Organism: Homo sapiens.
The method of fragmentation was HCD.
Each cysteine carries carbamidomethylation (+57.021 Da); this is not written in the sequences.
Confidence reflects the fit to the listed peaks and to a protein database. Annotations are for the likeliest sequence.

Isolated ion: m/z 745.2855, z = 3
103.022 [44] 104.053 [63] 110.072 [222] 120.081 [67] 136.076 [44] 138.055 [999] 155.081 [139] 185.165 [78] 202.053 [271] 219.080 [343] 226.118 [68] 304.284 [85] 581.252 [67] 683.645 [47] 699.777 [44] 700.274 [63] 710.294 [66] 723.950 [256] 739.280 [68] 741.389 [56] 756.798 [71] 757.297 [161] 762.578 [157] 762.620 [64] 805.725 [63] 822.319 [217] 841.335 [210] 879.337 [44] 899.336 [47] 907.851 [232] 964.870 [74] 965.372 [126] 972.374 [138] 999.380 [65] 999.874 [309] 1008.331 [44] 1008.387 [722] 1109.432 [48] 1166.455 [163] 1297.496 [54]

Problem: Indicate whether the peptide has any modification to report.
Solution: Yes, modified as follows: oxidation on M2.

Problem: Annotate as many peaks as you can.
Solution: 581.252 [y5+], 710.294 [y6+ +E], 841.335 [y7+ +M], 972.374 [y8+ +M], 1109.432 [y9+ +H], 1166.455 [y10+ +G], 1297.496 [y11+ +M], 699.777 [y12++ +T], 756.798 [y13++ +N], 822.319 [y14++ +M], 879.337 [y15++ +N], 907.851 [y16++ +G], 964.870 [y17++ +N], 1008.387 [y18++ +S], 219.080 [b2+ +AM[Oxidation]], 899.336 [y16-NH3++], 999.380 [y18-H2O++], 999.874 [y18-NH3++], 155.081 [b2-CH4SO+], 723.950 [p-CH4SO+++], 739.280 [p-H2O+++], 104.053 [imm M], 110.072 [imm H], 700.274 [y12++ 13C], 965.372 [y17++ 13C]

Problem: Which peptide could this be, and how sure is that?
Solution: AM[Oxidation]SNGNMNTMGHMMEMMGSR
Estimated confidence: 0.99

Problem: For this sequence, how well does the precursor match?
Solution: Compared with the calculated m/z (745.2851), the error amounts to +0.5 ppm.

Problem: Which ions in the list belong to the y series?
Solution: y5, y6, y7, y8, y9, y10, y11, y12, y13, y14, y15, y16, y17 and y18.

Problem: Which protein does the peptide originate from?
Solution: Cyclic AMP-responsive element-binding protein 5 (CREB5, Q02930), residues 246 to 265.